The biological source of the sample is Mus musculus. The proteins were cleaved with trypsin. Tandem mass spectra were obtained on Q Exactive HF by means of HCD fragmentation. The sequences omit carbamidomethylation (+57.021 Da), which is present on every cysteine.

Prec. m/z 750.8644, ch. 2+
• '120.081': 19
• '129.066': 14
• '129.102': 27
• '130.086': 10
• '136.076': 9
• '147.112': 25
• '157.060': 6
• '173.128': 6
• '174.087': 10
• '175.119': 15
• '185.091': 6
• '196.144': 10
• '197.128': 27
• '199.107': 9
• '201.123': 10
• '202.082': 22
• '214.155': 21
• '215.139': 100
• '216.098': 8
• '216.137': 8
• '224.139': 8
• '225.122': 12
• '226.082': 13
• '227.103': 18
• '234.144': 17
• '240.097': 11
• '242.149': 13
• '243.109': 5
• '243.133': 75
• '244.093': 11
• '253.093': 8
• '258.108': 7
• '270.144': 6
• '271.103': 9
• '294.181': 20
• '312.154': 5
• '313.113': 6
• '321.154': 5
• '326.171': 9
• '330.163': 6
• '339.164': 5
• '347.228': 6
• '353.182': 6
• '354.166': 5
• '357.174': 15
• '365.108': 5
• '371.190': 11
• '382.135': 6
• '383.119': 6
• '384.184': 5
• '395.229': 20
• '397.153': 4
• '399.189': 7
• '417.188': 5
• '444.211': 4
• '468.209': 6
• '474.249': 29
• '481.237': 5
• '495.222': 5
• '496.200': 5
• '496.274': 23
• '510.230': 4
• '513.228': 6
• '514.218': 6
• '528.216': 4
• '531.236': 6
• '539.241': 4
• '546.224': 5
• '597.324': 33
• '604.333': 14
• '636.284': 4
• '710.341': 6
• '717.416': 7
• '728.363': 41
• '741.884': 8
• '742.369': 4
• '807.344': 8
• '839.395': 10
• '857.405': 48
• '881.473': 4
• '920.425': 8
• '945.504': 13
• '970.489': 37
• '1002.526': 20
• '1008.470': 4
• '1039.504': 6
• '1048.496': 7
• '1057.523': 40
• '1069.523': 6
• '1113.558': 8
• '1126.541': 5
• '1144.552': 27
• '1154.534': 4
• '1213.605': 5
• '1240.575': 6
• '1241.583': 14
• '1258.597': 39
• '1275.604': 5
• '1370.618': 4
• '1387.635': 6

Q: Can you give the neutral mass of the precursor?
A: By the relation M = (m/z − 1.00728) × 2, M is 1499.714 Da.

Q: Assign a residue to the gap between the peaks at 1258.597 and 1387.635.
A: They sit 129.038 apart, and that matches glutamate (E) (residue mass 129.043).

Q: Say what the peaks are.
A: [(147.112, "y1"), (294.181, "y2"), (395.229, "y3"), (496.274, "y4"), (597.324, "y5"), (728.363, "y6"), (857.405, "y7"), (970.489, "y8"), (1057.523, "y9"), (1144.552, "y10"), (1258.597, "y11"), (1387.635, "y12"), (243.133, "b2"), (357.174, "b3"), (444.211, "b4"), (531.236, "b5"), (129.102, "y1-H2O"), (130.086, "y1-NH3"), (839.395, "y7-H2O"), (1039.504, "y9-H2O"), (1126.541, "y10-H2O"), (1240.575, "y11-H2O"), (1370.618, "y12-NH3"), (225.122, "b2-H2O"), (339.164, "b3-H2O"), (513.228, "b5-H2O"), (514.218, "b5-NH3"), (215.139, "a2"), (173.128, "int SL-CO"), (174.087, "int NS-CO"), (201.123, "int SL"), (202.082, "int NS"), (216.098, "int EN-CO"), (226.082, "int EN-H2O"), (244.093, "int EN"), (312.154, "int SLE-H2O"), (330.163, "int SLE"), (120.081, "imm F")]

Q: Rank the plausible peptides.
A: LENSSLEMTTTFK - 0.99

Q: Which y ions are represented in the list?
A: y1, y2, y3, y4, y5, y6, y7, y8, y9, y10, y11 and y12.

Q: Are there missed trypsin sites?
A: Missed sites: 0.

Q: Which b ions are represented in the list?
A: b2, b3, b4 and b5.